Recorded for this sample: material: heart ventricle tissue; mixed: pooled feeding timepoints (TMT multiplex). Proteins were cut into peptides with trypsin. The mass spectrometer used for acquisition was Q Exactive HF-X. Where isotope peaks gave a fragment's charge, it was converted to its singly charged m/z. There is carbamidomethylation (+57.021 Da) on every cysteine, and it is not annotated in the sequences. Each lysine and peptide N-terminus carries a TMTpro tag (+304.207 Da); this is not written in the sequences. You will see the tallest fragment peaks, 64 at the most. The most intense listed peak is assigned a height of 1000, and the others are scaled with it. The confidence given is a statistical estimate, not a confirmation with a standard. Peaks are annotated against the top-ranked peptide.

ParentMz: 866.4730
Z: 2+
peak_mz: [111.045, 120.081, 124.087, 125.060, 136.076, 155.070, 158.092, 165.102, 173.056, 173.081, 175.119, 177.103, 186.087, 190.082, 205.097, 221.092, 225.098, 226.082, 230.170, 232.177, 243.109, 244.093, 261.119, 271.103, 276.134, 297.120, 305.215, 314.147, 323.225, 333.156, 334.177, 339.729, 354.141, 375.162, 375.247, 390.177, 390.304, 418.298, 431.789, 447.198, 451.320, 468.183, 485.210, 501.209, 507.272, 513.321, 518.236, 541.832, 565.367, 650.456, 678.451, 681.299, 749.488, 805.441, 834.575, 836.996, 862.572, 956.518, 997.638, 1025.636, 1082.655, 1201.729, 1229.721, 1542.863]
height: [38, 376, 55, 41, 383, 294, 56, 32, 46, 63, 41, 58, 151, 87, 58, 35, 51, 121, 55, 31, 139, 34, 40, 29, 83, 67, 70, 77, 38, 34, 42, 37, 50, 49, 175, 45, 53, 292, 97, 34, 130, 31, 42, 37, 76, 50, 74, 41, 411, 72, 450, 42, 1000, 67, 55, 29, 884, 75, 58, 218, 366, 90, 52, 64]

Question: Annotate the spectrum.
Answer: 190.082: y2, 261.119: y3, 375.162: y4, 418.298: b1, 565.367: b2, 678.451: b3, 749.488: b4, 862.572: b5, 1025.636: b6, 1082.655: b7, 1229.721: b8, 1542.863: b11, 173.056: y2-NH3, 243.109: y3-H2O, 244.093: y3-NH3, 390.304: a1, 650.456: a3, 834.575: a5, 997.638: a6, 1201.729: a8, 158.092: int. NA-CO, 177.103: int. GF-CO, 186.087: int. NA, 205.097: int. GF, 221.092: int. YG, 276.134: int. FQ, 314.147: int. QNA, 333.156: int. GFQ, 334.177: int. LYG, 390.177: int. FQN, 447.198: int. GFQN, 120.081: immonium F, 136.076: immonium Y, 305.215: intact tag

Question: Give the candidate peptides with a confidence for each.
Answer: LFIALYGFQNAGN - 0.99

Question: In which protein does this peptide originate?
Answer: Very long-chain specific acyl-CoA dehydrogenase, mitochondrial (ACADVL, A0A9F2RBI8), residues 483 to 495.

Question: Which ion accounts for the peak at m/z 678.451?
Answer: At m/z 678.451 the ion is b3, which denotes the first 3 residues (LFI), charge 1+.

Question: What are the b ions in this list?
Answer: b1, b2, b3, b4, b5, b6, b7, b8 and b11.